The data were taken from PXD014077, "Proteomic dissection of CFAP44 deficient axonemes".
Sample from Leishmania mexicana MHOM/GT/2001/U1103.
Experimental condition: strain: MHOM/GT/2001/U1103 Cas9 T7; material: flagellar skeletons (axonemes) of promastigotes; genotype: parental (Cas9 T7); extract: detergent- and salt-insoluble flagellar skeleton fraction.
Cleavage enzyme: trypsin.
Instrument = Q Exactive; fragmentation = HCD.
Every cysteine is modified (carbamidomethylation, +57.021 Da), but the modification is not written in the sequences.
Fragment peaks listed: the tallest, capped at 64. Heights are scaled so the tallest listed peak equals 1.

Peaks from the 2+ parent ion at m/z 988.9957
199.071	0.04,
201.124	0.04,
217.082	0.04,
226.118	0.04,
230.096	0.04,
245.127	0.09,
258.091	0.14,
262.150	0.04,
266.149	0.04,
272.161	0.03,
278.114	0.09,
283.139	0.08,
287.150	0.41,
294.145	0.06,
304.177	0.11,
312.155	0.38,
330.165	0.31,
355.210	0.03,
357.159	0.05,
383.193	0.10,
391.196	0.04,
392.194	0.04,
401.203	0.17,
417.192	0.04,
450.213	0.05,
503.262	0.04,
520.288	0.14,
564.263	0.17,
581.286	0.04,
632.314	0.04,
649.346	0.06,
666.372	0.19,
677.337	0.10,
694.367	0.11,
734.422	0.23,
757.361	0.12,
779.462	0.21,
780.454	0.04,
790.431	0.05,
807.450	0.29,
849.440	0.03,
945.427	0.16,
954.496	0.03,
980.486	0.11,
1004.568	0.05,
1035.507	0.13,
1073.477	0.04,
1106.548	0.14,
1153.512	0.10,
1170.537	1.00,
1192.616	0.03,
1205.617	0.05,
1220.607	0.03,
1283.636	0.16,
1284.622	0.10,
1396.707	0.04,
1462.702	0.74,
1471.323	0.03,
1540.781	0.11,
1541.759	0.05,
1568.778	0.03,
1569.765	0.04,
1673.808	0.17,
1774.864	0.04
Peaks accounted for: PQ internal at 226.118 | y2-NH3 at 245.127 | y2 at 262.150 | YN internal at 278.114 | PQG internal at 283.139 | b2-NH3 at 287.150 | b2 at 304.177 | YNL internal at 391.196 | y3-NH3 at 392.194 | b3-NH3 at 450.213 | b4-NH3 at 564.263 | b4 at 581.286 | a5 at 666.372 | b5-NH3 at 677.337 | b5 at 694.367 | y7 at 757.361 | a6 at 779.462 | b6-NH3 at 790.431 | b6 at 807.450 | y9 at 945.427 | prec-NH3++ at 980.486 | y10 at 1073.477 | y11-NH3 at 1153.512 | y11 at 1170.537 | b10 at 1220.607 | y12 at 1283.636 | y13 at 1396.707 | a14 at 1540.781 | b14 at 1568.778 | y15 at 1673.808
Possible peptides:
  FRYNLLPQGMSGGFFSR (confidence 0.99)
Monoisotopic mass: 1975.9727 Da
Mass error: +2.1 ppm
Explained intensity: 55%
From protein: P27 protein (LMXM_32_1070, E9B3U1)
Protein positions: 59-75
Observed mass: 1975.977 Da
Another precursor seems to contribute: ESLAIPCVAGEDTLPTFR/2 at m/z 988.49, with b2 at 217.082 | b3 at 330.165 | b4 at 401.203 | y4 at 520.288 | y6 at 734.422 | y9 at 1035.507 | y10 at 1106.548 | y11 at 1205.617 | y13 at 1462.702